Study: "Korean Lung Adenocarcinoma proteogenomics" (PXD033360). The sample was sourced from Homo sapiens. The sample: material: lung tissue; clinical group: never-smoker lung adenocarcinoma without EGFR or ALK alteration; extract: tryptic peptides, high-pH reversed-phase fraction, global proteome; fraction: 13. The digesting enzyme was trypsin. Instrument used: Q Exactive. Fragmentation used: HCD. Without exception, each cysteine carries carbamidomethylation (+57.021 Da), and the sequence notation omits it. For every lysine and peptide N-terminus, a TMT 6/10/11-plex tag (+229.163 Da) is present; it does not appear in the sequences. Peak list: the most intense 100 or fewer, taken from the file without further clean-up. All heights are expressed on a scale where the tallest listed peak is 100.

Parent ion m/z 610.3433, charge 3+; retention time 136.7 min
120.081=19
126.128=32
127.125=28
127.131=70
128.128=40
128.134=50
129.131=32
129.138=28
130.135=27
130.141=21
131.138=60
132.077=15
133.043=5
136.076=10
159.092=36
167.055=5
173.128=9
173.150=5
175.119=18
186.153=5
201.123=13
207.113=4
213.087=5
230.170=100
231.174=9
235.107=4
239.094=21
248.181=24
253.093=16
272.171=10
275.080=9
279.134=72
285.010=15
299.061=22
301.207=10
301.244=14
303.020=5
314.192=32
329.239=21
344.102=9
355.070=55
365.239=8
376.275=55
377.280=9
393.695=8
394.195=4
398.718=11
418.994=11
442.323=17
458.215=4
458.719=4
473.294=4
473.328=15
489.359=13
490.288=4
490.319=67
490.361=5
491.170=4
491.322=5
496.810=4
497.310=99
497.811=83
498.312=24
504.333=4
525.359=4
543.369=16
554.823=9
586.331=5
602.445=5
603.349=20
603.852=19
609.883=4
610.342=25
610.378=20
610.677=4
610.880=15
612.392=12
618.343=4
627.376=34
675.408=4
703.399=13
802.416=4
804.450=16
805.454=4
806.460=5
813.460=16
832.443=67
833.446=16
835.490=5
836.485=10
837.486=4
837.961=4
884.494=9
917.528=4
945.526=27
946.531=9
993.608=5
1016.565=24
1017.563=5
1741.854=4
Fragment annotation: 376.275 [y1 +K], 490.319 [y2 +N], 627.376 [y3 +H], 314.192 [y3++], 813.460 [y4 +W], 884.494 [y5 +A], 329.239 [b1 +V], 442.323 [b2 +I], 543.369 [b3 +T], 703.399 [b4 +C], 832.443 [b5 +E], 945.526 [b6 +I], 1016.565 [b7 +A], 473.294 [y2-NH3], 398.718 [y4-NH3++], 525.359 [b3-H2O], 301.244 [a1], 675.408 [a4], 804.450 [a5], 917.528 [a6], 610.342 [p+++], 133.043 [immonium C(cam)], 159.092 [immonium W], 230.170 [intact tag], 126.128 [reporter], 127.125 [reporter], 127.131 [reporter], 128.128 [reporter], 128.134 [reporter], 129.131 [reporter], 129.138 [reporter], 130.135 [reporter], 130.141 [reporter], 131.138 [reporter], 231.174 [intact tag M+1], 377.280 [y1 M+1], 491.322 [y2 M+1], 610.677 [p+++ M+1], 805.454 [a5 M+1], 833.446 [b5 M+1], 946.531 [b6 M+1], 1017.563 [b7 M+1]
Peptide: VITCEIAWHNK
Confidence: very high
Modifications: only the fixed ones
Formula: C77[13C]8H135N19[15N]2O21S
Calculated monoisotopic mass: 1828.0071 Da
Precursor mass error: +0.5 ppm
Backbone bonds with an ion: 10 of 10
From protein: Chromatin assembly factor 1 subunit B (CHAF1B, Q13112)
Protein's organism: Homo sapiens
Observed mass: 1828.008 Da
Order not shown by the fragments: none